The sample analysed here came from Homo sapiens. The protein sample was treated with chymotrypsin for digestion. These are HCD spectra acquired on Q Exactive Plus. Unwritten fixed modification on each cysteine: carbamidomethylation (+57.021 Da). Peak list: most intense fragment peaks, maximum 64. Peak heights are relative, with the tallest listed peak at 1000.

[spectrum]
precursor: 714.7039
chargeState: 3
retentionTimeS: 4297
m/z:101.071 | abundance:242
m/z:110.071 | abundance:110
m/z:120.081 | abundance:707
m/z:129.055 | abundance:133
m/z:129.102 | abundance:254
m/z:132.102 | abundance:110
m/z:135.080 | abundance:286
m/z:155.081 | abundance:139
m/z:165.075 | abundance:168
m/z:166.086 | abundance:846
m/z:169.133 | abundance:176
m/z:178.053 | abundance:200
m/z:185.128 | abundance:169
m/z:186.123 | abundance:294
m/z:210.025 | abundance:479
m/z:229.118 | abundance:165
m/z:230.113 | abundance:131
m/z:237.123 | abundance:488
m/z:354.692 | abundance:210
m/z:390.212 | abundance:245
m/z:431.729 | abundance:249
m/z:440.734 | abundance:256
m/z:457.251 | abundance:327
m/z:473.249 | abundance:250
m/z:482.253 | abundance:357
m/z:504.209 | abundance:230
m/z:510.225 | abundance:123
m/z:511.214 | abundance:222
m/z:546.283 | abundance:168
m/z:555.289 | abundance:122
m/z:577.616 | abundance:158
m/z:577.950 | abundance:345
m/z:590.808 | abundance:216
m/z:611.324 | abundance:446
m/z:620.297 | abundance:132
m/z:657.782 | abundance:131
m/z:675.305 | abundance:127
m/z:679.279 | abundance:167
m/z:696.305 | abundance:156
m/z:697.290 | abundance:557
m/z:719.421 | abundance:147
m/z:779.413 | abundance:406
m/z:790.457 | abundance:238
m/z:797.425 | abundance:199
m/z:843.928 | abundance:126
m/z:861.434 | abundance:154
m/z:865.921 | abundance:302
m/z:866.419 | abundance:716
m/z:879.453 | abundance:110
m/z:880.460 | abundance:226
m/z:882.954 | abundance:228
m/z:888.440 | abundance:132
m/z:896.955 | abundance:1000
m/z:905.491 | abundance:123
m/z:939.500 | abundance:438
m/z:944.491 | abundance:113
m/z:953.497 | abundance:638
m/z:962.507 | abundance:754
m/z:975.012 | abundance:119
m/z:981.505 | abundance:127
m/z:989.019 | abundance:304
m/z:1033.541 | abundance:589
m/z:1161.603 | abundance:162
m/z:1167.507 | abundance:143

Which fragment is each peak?
166.09 = y1, 237.12 = y2, 719.42 = y7, 790.46 = y8, 905.49 = y9, 962.51 = y10, 1033.54 = y11, 1161.60 = y12, 457.25 = b4, 611.32 = b6, 354.69 = b7²⁺, 779.41 = b8, 390.21 = b8²⁺, 880.46 = b9, 440.73 = b9²⁺, 981.51 = b10, 555.29 = b11²⁺, 590.81 = b12²⁺, 861.43 = b18²⁺, 896.96 = b19²⁺, 953.50 = b20²⁺, 989.02 = b21²⁺, 944.49 = y10-H2O, 473.25 = y10-NH3²⁺, 431.73 = b9-H2O²⁺, 482.25 = b10-H2O²⁺, 546.28 = b11-H2O²⁺, 101.07 = a1, 155.08 = int. PG, 185.13 = int. AI, 230.11 = int. TQ, 120.08 = immonium F

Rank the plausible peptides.
QRTAPGPATTQAGDAARAAIAF
Certainty: 98%

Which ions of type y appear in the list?
y1, y2, y7, y8, y9, y10, y11 and y12.

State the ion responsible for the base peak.
The peak at m/z 896.955 is the ion b19²⁺, which here means the first 19 residues (QRTAPGPATTQAGDAARAA), charge 2+.

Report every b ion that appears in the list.
b4, b6, b7, b8, b9, b10, b11, b12, b18, b19, b20 and b21.

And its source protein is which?
Synaptogyrin-3 (SYNGR3, O43761), residues 131 to 152.